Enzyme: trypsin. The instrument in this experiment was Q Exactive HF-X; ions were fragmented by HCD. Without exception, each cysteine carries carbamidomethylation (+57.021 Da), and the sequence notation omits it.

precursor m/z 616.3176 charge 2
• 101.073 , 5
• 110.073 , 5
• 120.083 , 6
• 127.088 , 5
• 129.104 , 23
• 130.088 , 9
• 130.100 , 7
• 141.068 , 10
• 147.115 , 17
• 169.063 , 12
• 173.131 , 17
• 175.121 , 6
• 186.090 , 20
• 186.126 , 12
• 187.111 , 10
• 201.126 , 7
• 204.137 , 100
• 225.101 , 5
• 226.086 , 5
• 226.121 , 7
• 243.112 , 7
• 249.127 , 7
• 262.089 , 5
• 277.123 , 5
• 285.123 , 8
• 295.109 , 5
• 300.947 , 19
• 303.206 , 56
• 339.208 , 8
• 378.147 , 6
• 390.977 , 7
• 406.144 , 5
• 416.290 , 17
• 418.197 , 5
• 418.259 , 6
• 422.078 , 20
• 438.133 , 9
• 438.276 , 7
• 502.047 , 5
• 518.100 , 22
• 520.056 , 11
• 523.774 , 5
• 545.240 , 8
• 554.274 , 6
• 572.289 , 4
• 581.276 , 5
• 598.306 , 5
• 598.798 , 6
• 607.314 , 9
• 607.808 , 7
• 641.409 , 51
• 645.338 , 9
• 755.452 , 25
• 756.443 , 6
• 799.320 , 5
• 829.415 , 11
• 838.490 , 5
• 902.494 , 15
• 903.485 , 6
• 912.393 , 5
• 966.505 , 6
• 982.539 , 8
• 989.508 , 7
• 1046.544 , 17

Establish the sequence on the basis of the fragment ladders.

Since the precursor at m/z 616.3176 has charge 2+, its neutral mass is 1230.621 Da.

Reading the y ions from the C-terminus, with water plus a proton (19.018) as the start:
y1 147.115: +128.097 = K
y2 204.137: +57.022 = G
y3 303.206: +99.069 = V
y4 416.290: +113.084 = L/I
y6 641.409: +225.119 = tentatively P + Q, order unknown
y7 755.452: +114.043 = N
y8 902.494: +147.042 = M(+15.99)
y10 1046.544: +144.050 = tentatively G + S, order unknown
MH+ exceeds the last y ion by 185.08, corresponding to tentatively A + N, or G + Q, order unknown

b series (read from the N-terminus; start 1.007, a proton):
b2 186.090: +185.083 = tentatively A + N, or G + Q, order unknown
b3 243.112: +57.022 = G

Across the two ladders, b 243.112 to the complement of y 902.494: 87.03 = S

These singly charged ions give only part of the sequence: {185.083}GSM(ox)N{225.119}LVGK. Each L may be isoleucine.

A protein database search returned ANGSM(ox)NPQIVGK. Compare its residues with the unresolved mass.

AN accounts for the 185.083 gap (calc. 185.080).
PQ accounts for the 225.119 gap (calc. 225.111).
The whole peptide comes to 1230.603 Da, against 1230.621 measured.

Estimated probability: 99%
Labelled peaks: 147.115 -> y1+, 204.137 -> y2+, 303.206 -> y3+, 416.290 -> y4+, 641.409 -> y6+, 755.452 -> y7+, 902.494 -> y8+, 1046.544 -> y10+, 523.774 -> y10++, 186.090 -> b2+, 243.112 -> b3+, 129.104 -> y1-H2O+, 130.088 -> y1-NH3+, 186.126 -> y2-H2O+, 187.111 -> y2-NH3+, 838.490 -> y8-CH4SO+, 982.539 -> y10-CH4SO+, 572.289 -> y11-NH3++, 169.063 -> b2-NH3+, 225.101 -> b3-H2O+, 226.086 -> b3-NH3+, 799.320 -> b8-NH3+, 912.393 -> b9-NH3+, 607.314 -> precursor-H2O++, 607.808 -> precursor-NH3++, 226.121 -> int(PQ), 262.089 -> int(M(ox)N), 339.208 -> int(PQI), 406.144 -> int(NGSM(ox)), 438.276 -> int(PQIV), 101.073 -> Imm-Q